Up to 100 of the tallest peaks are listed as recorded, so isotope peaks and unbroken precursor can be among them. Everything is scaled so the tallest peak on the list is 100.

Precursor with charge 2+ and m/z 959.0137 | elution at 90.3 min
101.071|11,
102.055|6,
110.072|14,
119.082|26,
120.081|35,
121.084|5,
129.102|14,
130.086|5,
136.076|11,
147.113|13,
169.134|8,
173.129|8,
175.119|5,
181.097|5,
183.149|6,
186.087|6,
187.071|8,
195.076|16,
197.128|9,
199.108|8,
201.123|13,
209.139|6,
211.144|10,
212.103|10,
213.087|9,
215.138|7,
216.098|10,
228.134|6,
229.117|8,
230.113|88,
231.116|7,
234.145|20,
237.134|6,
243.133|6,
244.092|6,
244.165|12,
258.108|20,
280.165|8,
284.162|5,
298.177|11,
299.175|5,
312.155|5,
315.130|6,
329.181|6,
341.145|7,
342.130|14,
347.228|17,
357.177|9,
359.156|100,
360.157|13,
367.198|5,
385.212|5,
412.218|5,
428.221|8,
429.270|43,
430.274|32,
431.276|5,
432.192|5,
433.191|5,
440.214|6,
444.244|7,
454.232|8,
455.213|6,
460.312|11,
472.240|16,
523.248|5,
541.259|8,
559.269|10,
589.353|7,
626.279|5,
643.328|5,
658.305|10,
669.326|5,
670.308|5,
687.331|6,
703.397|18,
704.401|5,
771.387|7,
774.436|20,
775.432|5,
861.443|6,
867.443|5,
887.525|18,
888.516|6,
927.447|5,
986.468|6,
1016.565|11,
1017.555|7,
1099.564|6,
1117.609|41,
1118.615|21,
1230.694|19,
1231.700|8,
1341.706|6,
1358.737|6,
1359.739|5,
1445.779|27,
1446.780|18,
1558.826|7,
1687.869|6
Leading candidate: TQEISQLTELANEILSK [99%]
Modified residues: none
Elemental formula: C82H141N21O31
Monoisotopic mass: 1916.0102 Da
Precursor mass error: +1.4 ppm
Cleavages seen: 15 of 16
Protein: CD2 antigen cytoplasmic tail-binding protein 2 homolog (holn1, Q9VKV5)
Taxon: Drosophila melanogaster
Peaks accounted for:
immonium Q: 101.071
immonium E: 102.055
y1-H2O: 129.102
y1-NH3: 130.086
y1: 147.113
int(IS-CO): 173.129
int(AN): 186.087
int(LT-H2O): 197.128
int(IS): 201.123
b2-H2O: 212.103
b2-NH3: 213.087
int(LT): 215.138
int(SQ): 216.098
b2: 230.113
b2+i: 231.116
y2: 234.145
int(EI): 243.133
int(NE): 244.092
int(QE): 258.108
int(ANE): 315.130
int(ISQ): 329.181
b3-H2O: 341.145
b3-NH3: 342.130
y3: 347.228
int(NEI): 357.177
b3: 359.156
b3+i: 360.157
a4: 444.244
b4-H2O: 454.232
b4-NH3: 455.213
y4: 460.312
b4: 472.240
b5-H2O: 541.259
b5: 559.269
y5: 589.353
b6-H2O: 669.326
b6-NH3: 670.308
b6: 687.331
y6: 703.397
y6+i: 704.401
y7: 774.436
y8: 887.525
y9: 1016.565
y10: 1117.609
y10+i: 1118.615
y11: 1230.694
y11+i: 1231.700
y13: 1445.779
y13+i: 1446.780

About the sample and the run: Species: Drosophila melanogaster. Protein digestion was performed with trypsin. Instrument used: Q Exactive. Fragmentation used: HCD.